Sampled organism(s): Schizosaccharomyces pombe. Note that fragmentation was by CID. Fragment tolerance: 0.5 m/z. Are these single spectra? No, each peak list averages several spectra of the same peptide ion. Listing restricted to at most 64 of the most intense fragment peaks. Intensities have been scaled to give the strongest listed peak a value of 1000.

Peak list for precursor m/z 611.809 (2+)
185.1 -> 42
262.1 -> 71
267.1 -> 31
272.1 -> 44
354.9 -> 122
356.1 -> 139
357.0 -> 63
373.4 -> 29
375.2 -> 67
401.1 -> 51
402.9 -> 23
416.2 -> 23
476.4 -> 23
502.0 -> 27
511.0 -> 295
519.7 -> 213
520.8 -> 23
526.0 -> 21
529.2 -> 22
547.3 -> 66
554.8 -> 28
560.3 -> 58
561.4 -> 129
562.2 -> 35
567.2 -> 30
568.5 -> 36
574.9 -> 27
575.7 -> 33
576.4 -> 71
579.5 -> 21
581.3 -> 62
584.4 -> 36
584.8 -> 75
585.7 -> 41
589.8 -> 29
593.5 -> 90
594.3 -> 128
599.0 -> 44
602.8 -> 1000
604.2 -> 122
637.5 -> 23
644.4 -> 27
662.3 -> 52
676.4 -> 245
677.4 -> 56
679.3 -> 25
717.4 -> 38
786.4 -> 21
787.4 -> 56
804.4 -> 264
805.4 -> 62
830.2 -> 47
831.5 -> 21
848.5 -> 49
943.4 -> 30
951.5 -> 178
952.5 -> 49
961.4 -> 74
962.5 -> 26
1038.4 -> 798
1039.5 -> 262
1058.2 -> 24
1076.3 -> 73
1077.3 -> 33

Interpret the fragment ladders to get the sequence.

Taking the precursor at m/z 611.809 with its charge of 2+, we get a neutral mass of 1221.603 Da.

y series, reading in from the C-terminus, initial value water plus a proton (19.018):
y2 262.1: +243.1 = possibly D + K/Q, or E + N, or G + W, or R + S (order not shown)
y3 375.2: +113.1 = L/I
y4 561.4: +186.2 = W
y5 676.4: +115.0 = D
y6 804.4: +128.0 = K/Q
y7 951.5: +147.1 = F
y8 1038.4: +86.9 = S
MH+ - last y ion: 184.2 = possibly A + L/I, or P + S (order not shown)

Reading the b ions from the N-terminus, with a proton (1.007) as the start:
b2 185.1: +184.1 = possibly A + L/I, or P + S (order not shown)
b3 272.1: +87.0 = S
b5 547.3: +275.2 = possibly F + K/Q, or K/Q + M(+15.99) (order not shown)
b6 662.3: +115.0 = D
b7 848.5: +186.2 = W
b8 961.4: +112.9 = L/I
Last b ion to MH+ minus water: 243.2 = possibly D + K/Q, or E + N, or G + W, or R + S (order not shown)

From these steps alone: [184.1]SF(K/Q)DWL[243.1]. Each L may be isoleucine.

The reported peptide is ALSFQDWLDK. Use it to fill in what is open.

184.1: AL, 184.121 by calculation
243.1: DK, 243.122 by calculation
Total: 1221.603 Da calculated, 1221.603 Da from the precursor.

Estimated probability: 0.99
Peak assignments: {"185.1": "b2", "262.1": "y2", "272.1": "b3", "375.2": "y3", "401.1": "b4-H2O", "511.0": "y8-H2O(2+)", "519.7": "y8(2+)", "529.2": "b5-H2O", "547.3": "b5", "561.4": "y4", "602.8": "parent-H2O(2+)", "644.4": "b6-H2O", "662.3": "b6", "676.4": "y5", "677.4": "y5 isotope", "786.4": "y6-H2O", "787.4": "y6-NH3", "804.4": "y6", "805.4": "y6 isotope", "831.5": "b7-NH3", "848.5": "b7", "943.4": "b8-H2O", "951.5": "y7", "952.5": "y7 isotope", "961.4": "b8", "962.5": "b8 isotope", "1038.4": "y8", "1039.5": "y8 isotope"}